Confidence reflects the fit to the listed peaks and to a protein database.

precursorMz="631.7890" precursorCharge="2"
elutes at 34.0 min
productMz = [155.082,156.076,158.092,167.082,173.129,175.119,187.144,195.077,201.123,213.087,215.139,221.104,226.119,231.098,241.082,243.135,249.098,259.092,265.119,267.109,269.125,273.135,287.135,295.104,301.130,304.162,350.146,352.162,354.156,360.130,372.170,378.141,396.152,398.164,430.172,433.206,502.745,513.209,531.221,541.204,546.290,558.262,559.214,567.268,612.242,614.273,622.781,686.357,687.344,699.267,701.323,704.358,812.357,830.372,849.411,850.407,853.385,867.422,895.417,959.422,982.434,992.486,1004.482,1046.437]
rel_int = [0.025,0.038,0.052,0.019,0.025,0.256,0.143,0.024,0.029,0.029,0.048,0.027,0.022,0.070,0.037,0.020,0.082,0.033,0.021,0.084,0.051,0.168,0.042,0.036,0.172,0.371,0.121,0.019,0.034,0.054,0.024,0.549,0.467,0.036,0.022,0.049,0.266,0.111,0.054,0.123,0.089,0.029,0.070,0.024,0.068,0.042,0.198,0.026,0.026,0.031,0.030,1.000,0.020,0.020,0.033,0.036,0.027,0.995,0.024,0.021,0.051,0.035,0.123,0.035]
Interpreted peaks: {"y1 +R": 175.119, "y2 +E": 304.162, "y3 +E": 433.206, "y4 +L": 546.290, "y6 +AS": 704.358, "y7 +Y": 867.422, "y8 +H": 1004.482, "y8²⁺": 502.745, "y9²⁺ +E": 567.268, "b2 +EE": 259.092, "b3 +H": 396.152, "b4 +Y": 559.214, "b7 +ASL": 830.372, "y1-NH3": 158.092, "y2-NH3": 287.135, "y7-H2O": 849.411, "y9-H2O²⁺": 558.262, "b2-H2O": 241.082, "b3-H2O": 378.141, "b4-H2O": 541.204, "b5-H2O": 612.242, "b7-H2O": 812.357, "a2": 231.098, "a4": 531.221, "parent-H2O²⁺": 622.781, "SL-CO internal": 173.129, "SL internal": 201.123, "LE-CO internal": 215.139, "LE internal": 243.135, "EH-H2O internal": 249.098, "EH internal": 267.109, "HY-CO internal": 273.135, "HY internal": 301.130, "HYA internal": 372.170, "EHY internal": 430.172, "y7-H2O M+1": 850.407}
Plausible peptides:
* EEHYASLEER, almost certain
Molecular formula: C53H79N15O21
Theoretical neutral mass: 1261.5575 Da
Error: +4.7 ppm
Share of listed intensity explained: 83%
Bonds covered: 8 of 9
Precursor neutral mass: 1261.563 Da
Order not fixed by the main ion series: A5-S6

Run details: Protein digestion was performed with trypsin. The mass spectrometer was Q Exactive.